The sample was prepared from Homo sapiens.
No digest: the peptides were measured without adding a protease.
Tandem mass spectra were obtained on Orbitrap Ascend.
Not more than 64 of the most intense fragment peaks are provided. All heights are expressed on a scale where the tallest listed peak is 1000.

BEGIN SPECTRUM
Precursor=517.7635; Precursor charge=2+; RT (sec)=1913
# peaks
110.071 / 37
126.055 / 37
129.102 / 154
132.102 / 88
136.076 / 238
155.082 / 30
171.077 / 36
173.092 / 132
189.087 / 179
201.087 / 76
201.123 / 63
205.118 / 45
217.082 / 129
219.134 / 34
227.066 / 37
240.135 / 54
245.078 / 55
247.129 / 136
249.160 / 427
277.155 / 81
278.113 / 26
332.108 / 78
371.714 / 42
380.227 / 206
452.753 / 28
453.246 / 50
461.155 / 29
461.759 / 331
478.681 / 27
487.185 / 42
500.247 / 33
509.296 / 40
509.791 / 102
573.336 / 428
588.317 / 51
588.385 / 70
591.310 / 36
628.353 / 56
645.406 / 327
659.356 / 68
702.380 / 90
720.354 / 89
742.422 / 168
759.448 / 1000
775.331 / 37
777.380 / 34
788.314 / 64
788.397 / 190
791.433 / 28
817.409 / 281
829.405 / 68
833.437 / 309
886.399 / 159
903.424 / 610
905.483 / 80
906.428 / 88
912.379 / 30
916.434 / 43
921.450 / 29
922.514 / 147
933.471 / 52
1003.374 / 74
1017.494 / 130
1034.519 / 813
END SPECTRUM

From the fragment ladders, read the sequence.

The precursor at m/z 517.7635, charge 2+, has a neutral mass of 1033.512 Da.

y series, read from the C-terminus, starting from water plus a proton (19.018):
y1 132.102: +113.084 = L/I
y2 247.129: +115.027 = D
y? 777.380: +530.251 = residues not identified by this step
y? 906.428: +129.048 = E
Step from the last y ion to MH+: 128.09 = K

Starting from a proton (1.007), the b series reads from the N-terminus:
b? 588.317: +587.310 = residues not identified by this step
b? 659.356: +71.039 = A
b? 788.397: +129.041 = E
b? 903.424: +115.027 = D
Final b -> MH+ less water: 113.09 = L/I

Between the cleavages of b 588.317 and y 777.380, by the precursor mass: 330.17 = residues not identified by this step

These singly charged ions give only part of the sequence: KE{330.17}AEDL. Each L may be isoleucine.

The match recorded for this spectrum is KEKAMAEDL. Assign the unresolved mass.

The gap of 330.17 is KAM, calculated 330.173.
Total: 1033.511 Da calculated, 1033.512 Da from the precursor.

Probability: 99%
Interpreted peaks:
mz,ion
132.102,y1
240.135,b2-H2O
247.129,y2
588.317,b5
659.356,b6
777.380,y7
788.397,b7
886.399,b8-NH3
903.424,b8
906.428,y8
1034.519,precursor
Likely interfering peptide: SEDEPTRSL, charge 2, m/z 517.24; its peaks: b2 217.082, y2 219.134, b3 332.108, b4 461.155, y5 573.336, y6 702.380, y7 817.409